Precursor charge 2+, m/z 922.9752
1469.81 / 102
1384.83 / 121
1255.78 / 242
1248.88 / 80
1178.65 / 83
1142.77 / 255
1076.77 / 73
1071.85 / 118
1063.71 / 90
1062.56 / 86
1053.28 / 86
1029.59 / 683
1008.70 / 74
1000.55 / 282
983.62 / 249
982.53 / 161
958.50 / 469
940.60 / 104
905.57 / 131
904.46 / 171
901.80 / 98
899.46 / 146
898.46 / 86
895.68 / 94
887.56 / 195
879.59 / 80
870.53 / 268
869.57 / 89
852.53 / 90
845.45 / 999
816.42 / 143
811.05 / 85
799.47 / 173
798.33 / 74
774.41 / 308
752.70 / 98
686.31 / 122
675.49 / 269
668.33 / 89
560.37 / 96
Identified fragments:
845.45,y8
1029.59,y10
958.50,y9
774.41,y7
1000.55,b9
675.49,y6 or a6
870.53,b8-NH3
1142.77,y11
983.62,b9-NH3
1255.78,y12
887.56,b8
799.47,b7-NH3
982.53,b9-H2O
816.42,b7
686.31,b6-NH3
1384.83,y13
940.60,y9-H2O
1469.81,b14
560.37,y5
798.33,b7-H2O
Suggested sequence: MNSQELLAIAVDAIDNK
Conf.: near certain
Mass error: +0.5 ppm; Bond coverage: 9 of 16; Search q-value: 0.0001; From protein: Ribosomal silencing factor RsfS (rsfS, A0A0H3K8T6); Position in protein: 1-17; Taxon: Staphylococcus aureus; Precursor neutral mass: 1843.936 Da

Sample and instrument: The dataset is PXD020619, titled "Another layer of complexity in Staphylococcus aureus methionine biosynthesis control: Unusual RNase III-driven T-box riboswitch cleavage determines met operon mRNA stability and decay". The sample material stems from Staphylococcus aureus subsp. aureus str. Newman. Digestion enzyme: trypsin. Fragmentation technique: CID. Low-resolution MS/MS; allow 0.5 m/z on fragment masses.